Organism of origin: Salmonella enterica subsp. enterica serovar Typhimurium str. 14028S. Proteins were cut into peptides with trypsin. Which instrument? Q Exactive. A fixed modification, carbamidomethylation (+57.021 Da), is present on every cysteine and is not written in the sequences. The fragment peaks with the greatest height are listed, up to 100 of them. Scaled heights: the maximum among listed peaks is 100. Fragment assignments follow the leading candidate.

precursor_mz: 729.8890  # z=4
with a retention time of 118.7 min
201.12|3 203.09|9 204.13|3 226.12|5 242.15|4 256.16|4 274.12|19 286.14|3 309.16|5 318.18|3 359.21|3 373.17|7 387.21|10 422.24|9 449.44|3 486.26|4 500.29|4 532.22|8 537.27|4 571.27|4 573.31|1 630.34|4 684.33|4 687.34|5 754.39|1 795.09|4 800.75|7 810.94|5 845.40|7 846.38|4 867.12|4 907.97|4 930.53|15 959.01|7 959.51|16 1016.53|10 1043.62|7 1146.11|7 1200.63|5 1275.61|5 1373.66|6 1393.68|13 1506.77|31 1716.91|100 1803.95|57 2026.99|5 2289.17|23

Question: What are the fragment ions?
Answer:
1716.91,y14
1803.95,y15
1506.77,y12
2289.17,y20
274.12,b3
1393.68,y11
1016.53,y17^2+
387.21,b4
422.24,y3
203.09,b2
959.01,y16^2+
373.17,internal-SGLD
1275.61,y10-NH3
1200.63,b12
242.15,internal-IQ
537.27,y4
256.16,internal-AAL
500.29,b5
201.12,internal-LS
359.21,a4
286.14,internal-GLD
754.39,b8-H2O

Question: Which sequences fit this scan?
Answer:
- MAALIQSGLDLSPIITHRFSIDDFQK 99%

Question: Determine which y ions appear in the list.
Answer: y3, y4, y11, y12, y14, y15, y16, y17 and y20.

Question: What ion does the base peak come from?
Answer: m/z 1716.91 is labelled y14, which refers to the last 14 residues (PIITHRFSIDDFQK), charge 1+.